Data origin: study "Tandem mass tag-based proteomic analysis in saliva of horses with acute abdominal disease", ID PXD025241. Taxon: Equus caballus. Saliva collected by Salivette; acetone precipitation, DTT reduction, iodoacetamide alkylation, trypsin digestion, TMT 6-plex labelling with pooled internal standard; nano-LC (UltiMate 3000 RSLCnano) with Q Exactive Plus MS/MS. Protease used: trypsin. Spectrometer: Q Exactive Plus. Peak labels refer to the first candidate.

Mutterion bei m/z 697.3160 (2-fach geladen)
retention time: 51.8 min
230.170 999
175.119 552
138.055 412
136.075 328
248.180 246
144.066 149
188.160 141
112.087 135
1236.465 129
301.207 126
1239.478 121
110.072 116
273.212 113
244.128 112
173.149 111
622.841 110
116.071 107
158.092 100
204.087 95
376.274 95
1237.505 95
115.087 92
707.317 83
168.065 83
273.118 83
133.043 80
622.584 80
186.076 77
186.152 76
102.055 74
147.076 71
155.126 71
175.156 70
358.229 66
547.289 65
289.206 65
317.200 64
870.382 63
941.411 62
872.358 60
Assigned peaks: y1 at 175.119, b1 at 317.200, b3 at 547.289, b4 at 707.317, b5 at 870.382, b6 at 941.411, y1-17 at 158.092, y2-17 at 273.118, a1 at 289.206, immonium E at 102.055, immonium R-17 at 112.087, immonium C(cam) at 133.043, immonium Y at 136.075, whole tag at 230.170
Putative peptide: [+229.1629]-SETC[+57.0215]YAYDR
Match confidence: very strong, 99%
Close rivals: none
Modifications: a TMT 6/10/11-plex tag on the N-terminus and carbamidomethylation on C4
Theoretical neutral mass: 1392.6183 Da
Error: -0.6 ppm
Matched intensity: 48%
Cleavages seen: 6 of 8
Neutral mass: 1392.617 Da
Peptide ends: one end was not made by the enzyme